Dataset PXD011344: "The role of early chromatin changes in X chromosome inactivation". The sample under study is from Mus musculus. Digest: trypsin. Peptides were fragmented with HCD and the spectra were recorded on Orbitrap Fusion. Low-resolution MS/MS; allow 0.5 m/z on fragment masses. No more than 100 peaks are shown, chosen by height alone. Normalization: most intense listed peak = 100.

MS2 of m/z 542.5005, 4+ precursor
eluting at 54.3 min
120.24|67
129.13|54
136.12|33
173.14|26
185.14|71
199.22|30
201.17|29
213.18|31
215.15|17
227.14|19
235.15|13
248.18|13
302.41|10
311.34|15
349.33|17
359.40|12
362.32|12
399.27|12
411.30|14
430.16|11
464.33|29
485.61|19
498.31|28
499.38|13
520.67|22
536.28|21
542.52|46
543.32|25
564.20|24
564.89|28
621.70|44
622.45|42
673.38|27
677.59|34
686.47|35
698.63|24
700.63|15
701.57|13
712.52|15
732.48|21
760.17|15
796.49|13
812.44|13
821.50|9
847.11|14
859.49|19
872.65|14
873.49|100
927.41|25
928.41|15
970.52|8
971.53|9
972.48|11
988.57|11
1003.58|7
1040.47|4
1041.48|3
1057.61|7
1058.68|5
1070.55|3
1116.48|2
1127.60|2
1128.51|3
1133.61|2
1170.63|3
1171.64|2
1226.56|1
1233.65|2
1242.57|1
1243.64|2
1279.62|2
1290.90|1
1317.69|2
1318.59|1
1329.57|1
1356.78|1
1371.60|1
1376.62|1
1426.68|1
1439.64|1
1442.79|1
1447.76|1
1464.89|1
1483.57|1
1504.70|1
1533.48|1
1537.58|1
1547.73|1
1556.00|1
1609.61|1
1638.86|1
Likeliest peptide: MKELFFEDSIDDAKYCGR
Conf.: 99%
Next best: n/a
Error: -1.5 ppm
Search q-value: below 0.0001
Protein: CCR4-NOT transcription complex subunit 8 (Cnot8, Q9D8X5)
Location: 241-258
Organism: Mus musculus
Precursor neutral mass: 2165.973 Da
Fragment annotation: 120.24 -> Imm-F | 621.70 -> y11(2+) | 686.47 -> y12(2+) | 136.12 -> Imm-Y | 464.33 -> y8(2+) | 498.31 -> y4 | 927.41 -> y8 | 564.20 -> y10(2+) or b9(2+) | 520.67 -> y9(2+) or b8(2+) | 215.15 -> y2-NH3 | 349.33 -> y6(2+) | 760.17 -> y13(2+) | 928.41 -> y8 M+1 | 812.44 -> y7 | 796.49 -> b6 | 1242.57 -> y11 | 1371.60 -> y12